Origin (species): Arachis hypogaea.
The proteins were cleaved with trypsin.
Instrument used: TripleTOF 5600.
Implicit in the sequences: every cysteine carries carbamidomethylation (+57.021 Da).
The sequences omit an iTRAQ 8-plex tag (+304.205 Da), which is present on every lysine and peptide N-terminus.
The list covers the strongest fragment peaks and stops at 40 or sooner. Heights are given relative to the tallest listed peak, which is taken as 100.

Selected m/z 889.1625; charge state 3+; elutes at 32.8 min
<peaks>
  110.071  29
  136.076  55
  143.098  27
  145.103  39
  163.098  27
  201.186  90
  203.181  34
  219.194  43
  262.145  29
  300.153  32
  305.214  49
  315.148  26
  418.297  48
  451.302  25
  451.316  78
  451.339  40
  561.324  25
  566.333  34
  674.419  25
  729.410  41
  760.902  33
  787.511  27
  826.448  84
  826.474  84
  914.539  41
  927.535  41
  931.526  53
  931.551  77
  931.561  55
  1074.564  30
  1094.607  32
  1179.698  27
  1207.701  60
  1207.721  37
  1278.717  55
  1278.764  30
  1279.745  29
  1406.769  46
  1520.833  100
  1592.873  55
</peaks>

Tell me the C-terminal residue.
The residue is lysine (K).

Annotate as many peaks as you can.
  136.076 immonium Y
  305.214 whole tag
  418.297 b1+
  451.316 y1+
  729.410 y3+
  826.474 y4+
  914.539 b5-NH3+
  931.551 b5+
  1074.564 y6+
  1094.607 b6+
  1179.698 a7+
  1207.701 b7+
  1278.717 b8+
  1406.769 b9+
  1520.833 b10+

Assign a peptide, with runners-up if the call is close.
  LLREDYLAQNAFTPYDK 0.99

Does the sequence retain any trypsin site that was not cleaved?
The sequence shows 1: after R3.

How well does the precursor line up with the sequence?
The deviation from the calculated m/z of 889.1530 is +10.6 ppm.

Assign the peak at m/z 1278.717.
The peak at m/z 1278.717 is b8+: the first 8 residues (LLREDYLA), charge 1+.

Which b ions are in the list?
b1, b5, b6, b7, b8, b9 and b10.